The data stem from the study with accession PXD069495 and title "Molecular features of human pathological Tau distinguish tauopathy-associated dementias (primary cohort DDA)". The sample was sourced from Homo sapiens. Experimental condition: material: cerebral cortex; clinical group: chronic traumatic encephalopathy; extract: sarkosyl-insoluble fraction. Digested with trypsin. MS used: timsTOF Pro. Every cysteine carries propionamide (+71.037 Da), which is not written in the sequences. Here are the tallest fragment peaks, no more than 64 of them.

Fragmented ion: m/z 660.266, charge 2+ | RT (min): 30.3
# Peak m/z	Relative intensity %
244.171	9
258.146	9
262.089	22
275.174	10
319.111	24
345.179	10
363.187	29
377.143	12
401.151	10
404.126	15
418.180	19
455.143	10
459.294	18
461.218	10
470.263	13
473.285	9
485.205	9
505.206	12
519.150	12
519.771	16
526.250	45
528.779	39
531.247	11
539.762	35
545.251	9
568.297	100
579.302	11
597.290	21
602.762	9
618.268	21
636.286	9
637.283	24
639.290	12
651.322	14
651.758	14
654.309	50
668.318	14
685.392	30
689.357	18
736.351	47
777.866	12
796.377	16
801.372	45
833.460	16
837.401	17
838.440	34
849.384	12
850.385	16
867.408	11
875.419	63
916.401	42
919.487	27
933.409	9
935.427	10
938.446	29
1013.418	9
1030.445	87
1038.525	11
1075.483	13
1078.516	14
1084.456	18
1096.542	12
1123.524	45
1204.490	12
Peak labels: y3 +ESK 363.19; y4 +Y 526.25; y5 +Q 654.31; y6 +F 801.37; y7 +D 916.40; y8 +N 1030.45; y9 +C 1204.49; b3 +N(+0.98)CN 404.13; b4 +D 519.15; y3-H2O 345.18; y5-NH3 637.28; y8-NH3 1013.42; a2 262.09; int. NDF 377.14; int. NDFQ 505.21
Candidates, best first: {"N(+0.98)CNDFQYESK": "high, 99%"}
PTMs: deamidation on N1; Monoisotopic mass: 1318.5136 Da; Explained intensity: 31%; Cleavages seen: 7 of 9; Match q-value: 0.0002; Protein: 14-3-3 protein eta (YWHAH, Q04917); Location: 111-120; Protein's organism: Homo sapiens; Neutral mass: 1318.517 Da; Order taken from the database: E8-K10